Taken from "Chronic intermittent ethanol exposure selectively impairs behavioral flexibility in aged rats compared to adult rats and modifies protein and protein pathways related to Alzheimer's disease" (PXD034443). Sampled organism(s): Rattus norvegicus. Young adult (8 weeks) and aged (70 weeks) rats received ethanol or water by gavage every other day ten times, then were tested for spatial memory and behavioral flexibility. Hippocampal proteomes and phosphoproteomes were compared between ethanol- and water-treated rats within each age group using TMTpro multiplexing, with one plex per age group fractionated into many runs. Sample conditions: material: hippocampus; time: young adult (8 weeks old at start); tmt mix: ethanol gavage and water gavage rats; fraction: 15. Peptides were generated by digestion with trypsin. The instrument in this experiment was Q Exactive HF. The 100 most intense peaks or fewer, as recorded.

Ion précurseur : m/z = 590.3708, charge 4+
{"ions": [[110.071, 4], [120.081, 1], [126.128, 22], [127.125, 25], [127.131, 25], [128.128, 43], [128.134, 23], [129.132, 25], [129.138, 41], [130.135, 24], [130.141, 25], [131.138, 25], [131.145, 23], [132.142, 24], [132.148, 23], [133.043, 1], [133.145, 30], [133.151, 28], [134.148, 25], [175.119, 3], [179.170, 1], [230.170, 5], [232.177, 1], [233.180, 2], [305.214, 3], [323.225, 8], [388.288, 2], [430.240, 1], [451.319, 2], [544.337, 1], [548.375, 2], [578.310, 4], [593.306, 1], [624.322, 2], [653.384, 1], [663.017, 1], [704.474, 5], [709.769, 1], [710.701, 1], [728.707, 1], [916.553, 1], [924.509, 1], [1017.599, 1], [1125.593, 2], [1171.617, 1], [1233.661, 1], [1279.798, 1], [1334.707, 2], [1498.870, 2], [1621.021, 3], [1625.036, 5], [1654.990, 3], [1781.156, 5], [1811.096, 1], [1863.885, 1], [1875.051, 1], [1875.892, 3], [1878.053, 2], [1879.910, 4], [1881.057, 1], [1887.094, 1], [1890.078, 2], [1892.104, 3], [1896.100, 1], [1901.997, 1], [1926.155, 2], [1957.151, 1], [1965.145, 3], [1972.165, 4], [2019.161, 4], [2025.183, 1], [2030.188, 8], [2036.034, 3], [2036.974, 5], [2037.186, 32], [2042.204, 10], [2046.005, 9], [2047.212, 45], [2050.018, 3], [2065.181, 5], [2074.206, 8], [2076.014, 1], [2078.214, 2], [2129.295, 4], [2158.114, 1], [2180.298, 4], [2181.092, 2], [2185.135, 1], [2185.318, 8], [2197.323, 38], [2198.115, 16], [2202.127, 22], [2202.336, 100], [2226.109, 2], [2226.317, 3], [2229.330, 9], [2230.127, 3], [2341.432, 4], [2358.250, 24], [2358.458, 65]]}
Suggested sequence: [+304.2071]-SADK[+304.2071]K[+304.2071]PDRPK[+304.2071]
Estimated probability: 0.90
Formula: C80[13C]28H184N20[15N]8O28
Calculated mass: 2357.4537 Da
Precursor mass error: +0.2 ppm
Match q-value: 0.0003
Protein: PHD finger protein 3 (Phf3, D3ZKI5)
Taxon: Rattus norvegicus
Fragment assignments:
reporter ion 126.128
reporter ion 127.125
reporter ion 127.131
reporter ion 128.128
reporter ion 128.134
reporter ion 129.132
reporter ion 129.138
reporter ion 130.135
reporter ion 130.141
reporter ion 131.138
reporter ion 131.145
reporter ion 132.142
reporter ion 132.148
reporter ion 133.145
reporter ion 133.151
reporter ion 134.148
cleaved tag 305.214
y(1) 451.319
y(2) 548.375
b(3) 578.310
y(3) 704.474
y(5) 916.553
b(7) 1654.990
y(7) 1781.156
b(8) 1811.096
parent 2358.458